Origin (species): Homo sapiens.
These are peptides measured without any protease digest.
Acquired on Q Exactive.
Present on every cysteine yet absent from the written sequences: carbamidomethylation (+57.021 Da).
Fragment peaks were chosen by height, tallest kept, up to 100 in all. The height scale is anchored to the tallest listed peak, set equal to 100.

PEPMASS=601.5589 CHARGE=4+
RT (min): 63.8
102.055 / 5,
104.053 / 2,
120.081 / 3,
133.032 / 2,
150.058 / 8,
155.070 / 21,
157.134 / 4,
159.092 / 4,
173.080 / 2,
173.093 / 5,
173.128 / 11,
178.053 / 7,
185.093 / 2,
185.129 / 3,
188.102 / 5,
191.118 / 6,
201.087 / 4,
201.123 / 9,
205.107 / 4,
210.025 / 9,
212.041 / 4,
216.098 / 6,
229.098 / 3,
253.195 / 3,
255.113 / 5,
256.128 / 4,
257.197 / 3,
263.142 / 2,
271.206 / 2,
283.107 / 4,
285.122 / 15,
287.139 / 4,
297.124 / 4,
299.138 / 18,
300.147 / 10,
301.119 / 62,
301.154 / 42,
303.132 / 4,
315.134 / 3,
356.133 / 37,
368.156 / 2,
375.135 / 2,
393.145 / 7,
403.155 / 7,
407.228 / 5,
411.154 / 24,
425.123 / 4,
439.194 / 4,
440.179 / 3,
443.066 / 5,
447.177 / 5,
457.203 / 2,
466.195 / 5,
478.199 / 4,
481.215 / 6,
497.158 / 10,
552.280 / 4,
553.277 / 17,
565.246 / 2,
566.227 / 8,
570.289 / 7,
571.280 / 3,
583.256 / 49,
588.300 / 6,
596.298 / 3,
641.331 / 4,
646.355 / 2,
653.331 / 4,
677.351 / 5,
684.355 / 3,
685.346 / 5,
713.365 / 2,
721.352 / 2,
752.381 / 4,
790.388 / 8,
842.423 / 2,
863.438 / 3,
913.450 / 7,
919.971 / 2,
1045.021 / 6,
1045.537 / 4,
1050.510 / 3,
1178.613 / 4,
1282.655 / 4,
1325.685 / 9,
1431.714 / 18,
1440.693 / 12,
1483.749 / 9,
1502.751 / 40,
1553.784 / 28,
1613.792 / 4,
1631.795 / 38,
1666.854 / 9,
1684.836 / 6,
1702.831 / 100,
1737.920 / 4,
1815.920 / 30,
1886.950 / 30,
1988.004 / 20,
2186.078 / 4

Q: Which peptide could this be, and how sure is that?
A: LSNTTAIAEAWARLDHKFDLM
ID confidence: 99%

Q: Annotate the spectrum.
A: 102.055 imm(E) | 104.053 imm(M) | 120.081 imm(F) | 150.058 y1 | 159.092 imm(W) | 173.128 a2 | 201.123 b2 | 263.142 y2 | 303.132 int. SNT | 570.289 b6-H2O | 588.300 b6 | 653.331 y5 | 684.355 b7-NH3 | 790.388 y6 | 1045.021 y18++ | 1431.714 y11 | 1502.751 y12 | 1613.792 y13-H2O | 1631.795 y13 | 1684.836 y14-H2O | 1702.831 y14 | 1815.920 y15 | 1886.950 y16 | 1988.004 y17 | 2186.078 y19-NH3